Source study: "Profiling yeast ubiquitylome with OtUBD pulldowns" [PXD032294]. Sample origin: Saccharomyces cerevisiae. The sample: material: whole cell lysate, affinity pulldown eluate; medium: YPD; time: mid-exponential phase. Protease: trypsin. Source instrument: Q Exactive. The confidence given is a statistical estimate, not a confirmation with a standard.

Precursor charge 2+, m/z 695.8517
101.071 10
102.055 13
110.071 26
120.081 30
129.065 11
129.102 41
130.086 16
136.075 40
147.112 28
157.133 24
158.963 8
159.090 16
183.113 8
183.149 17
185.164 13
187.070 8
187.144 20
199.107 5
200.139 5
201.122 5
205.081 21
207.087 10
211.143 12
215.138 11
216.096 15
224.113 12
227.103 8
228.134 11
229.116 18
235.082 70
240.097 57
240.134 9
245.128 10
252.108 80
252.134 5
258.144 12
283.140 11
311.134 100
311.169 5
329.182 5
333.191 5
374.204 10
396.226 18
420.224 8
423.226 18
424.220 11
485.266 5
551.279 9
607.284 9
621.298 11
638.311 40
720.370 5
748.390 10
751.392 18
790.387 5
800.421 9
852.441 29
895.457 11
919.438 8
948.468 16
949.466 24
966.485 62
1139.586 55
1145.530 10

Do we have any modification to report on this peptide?
Modifications to report: none.

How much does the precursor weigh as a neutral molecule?
The expression (m/z − 1.00728) × 2 evaluates to 1389.689 Da.

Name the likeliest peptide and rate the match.
NHPFFSQLSWK
Match confidence: high

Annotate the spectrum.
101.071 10 Q immonium
102.055 13 ?
110.071 26 H immonium
120.081 30 F immonium
129.065 11 ?
129.102 41 y1-H2O
130.086 16 y1-NH3
136.075 40 ?
147.112 28 y1
157.133 24 ?
158.963 8 ?
159.090 16 W immonium
183.113 8 ?
183.149 17 ?
185.164 13 ?
187.070 8 ?
187.144 20 ?
199.107 5 ?
200.139 5 ?
201.122 5 ?
205.081 21 ?
207.087 10 ?
211.143 12 ?
215.138 11 ?
216.096 15 ?
224.113 12 a2
227.103 8 ?
228.134 11 ?
229.116 18 ?
235.082 70 b2-NH3
240.097 57 ?
240.134 9 ?
245.128 10 ?
252.108 80 b2
252.134 5 ?
258.144 12 ?
283.140 11 ?
311.134 100 ?
311.169 5 internal SQL-H2O
329.182 5 internal SQL
333.191 5 y2
374.204 10 ?
396.226 18 ?
420.224 8 y3
423.226 18 ?
424.220 11 ?
485.266 5 ?
551.279 9 ?
607.284 9 internal PFFSQ
621.298 11 ?
638.311 40 ?
720.370 5 internal PFFSQL
748.390 10 y6
751.392 18 ?
790.387 5 ?
800.421 9 ?
852.441 29 ?
895.457 11 y7
919.438 8 ?
948.468 16 ?
949.466 24 ?
966.485 62 ?
1139.586 55 y9
1145.530 10 ?